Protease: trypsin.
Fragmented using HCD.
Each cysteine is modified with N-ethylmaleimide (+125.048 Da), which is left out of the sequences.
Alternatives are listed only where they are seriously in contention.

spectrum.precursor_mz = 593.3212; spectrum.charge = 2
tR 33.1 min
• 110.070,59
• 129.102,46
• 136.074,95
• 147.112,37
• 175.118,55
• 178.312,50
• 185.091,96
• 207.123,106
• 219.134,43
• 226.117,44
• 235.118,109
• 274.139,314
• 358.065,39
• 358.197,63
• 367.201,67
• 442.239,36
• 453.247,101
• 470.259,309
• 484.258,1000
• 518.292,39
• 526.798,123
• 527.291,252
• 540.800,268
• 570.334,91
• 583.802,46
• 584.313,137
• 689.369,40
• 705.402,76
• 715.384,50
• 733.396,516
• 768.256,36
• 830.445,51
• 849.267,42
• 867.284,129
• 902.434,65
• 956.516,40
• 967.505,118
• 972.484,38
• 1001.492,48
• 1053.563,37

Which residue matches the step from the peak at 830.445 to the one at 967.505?
Observed 137.060, residue mass 137.059, matched to histidine (H).

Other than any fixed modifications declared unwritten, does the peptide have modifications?
No, none.

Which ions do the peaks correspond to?
y2 (219.13), y4 (453.25), b5 (570.33), b6 (733.40), b6++ (367.20), b7 (830.45), b8 (967.51), b8++ (484.26), b9++ (540.80), b6-H2O (715.38), b6-H2O++ (358.20), a6 (705.40), p-H2O++ (584.31), int. PH-CO (207.12), int. PH (235.12), H immonium (110.07), Y immonium (136.07)

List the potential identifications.
- RIAQTYPHLS (0.98)

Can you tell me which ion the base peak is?
What appears at m/z 484.258 is b8++, namely the first 8 residues (RIAQTYPH), charge 2+.

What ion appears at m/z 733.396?
The peak at m/z 733.396 comes from b6, that is, the first 6 residues (RIAQTY), charge 1+.

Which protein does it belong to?
Proteophosphoglycan 5 (AAT19DRAFT_15397, A0A2T0A750, Rhodotorula toruloides), residues 198 to 207 (other genes whose proteins hold it: 1).

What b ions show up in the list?
b5, b6, b7, b8 and b9.